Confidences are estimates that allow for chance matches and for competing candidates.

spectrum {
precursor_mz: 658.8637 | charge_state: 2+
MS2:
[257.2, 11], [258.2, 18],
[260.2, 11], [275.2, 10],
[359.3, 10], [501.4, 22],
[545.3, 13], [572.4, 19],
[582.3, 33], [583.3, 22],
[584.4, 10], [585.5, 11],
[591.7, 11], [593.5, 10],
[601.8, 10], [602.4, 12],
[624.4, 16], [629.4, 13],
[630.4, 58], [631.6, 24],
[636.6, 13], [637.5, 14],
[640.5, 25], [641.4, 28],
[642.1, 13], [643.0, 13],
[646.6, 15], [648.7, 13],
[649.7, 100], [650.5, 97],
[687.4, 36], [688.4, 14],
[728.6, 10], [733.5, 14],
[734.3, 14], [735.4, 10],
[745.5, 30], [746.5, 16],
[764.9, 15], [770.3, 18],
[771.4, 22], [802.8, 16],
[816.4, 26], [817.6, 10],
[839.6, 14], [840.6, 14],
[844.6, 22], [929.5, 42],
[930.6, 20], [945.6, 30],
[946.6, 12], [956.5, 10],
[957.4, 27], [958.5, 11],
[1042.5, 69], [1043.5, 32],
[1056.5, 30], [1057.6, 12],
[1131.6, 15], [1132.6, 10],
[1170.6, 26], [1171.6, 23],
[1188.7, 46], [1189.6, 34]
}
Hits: {"KGWTVDELIQK": 0.99}
Modifications: none
Error: -0.6 ppm
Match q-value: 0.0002
Measured neutral mass: 1315.713 Da
Residues whose order the peaks leave open: none
Assigned peaks: 257.2 is y2-H2O | 258.2 is y2-NH3 | 275.2 is y2 | 501.4 is y4 | 572.4 is b5 | 630.4 is y5 | 649.7 is precursor-H2O 2+ | 687.4 is b6 | 688.4 is b6 M+1 | 745.5 is y6 | 746.5 is y6 M+1 | 816.4 is b7 | 817.6 is b7 M+1 | 844.6 is y7 | 929.5 is b8 | 930.6 is b8 M+1 | 945.6 is y8 | 946.6 is y8 M+1 | 1042.5 is b9 | 1043.5 is b9 M+1 | 1131.6 is y9 | 1132.6 is y9 M+1 | 1170.6 is b10 | 1188.7 is y10 | 1189.6 is y10 M+1

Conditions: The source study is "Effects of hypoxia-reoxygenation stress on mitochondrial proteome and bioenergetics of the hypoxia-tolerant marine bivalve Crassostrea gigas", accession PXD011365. The specimen is from Magallana gigas. Sample conditions: material: gill mitochondria; extract: phosphoprotein-enriched mitochondrial proteins. Proteolytic enzyme: trypsin. The fragment scans are low resolution (about ±0.5 m/z).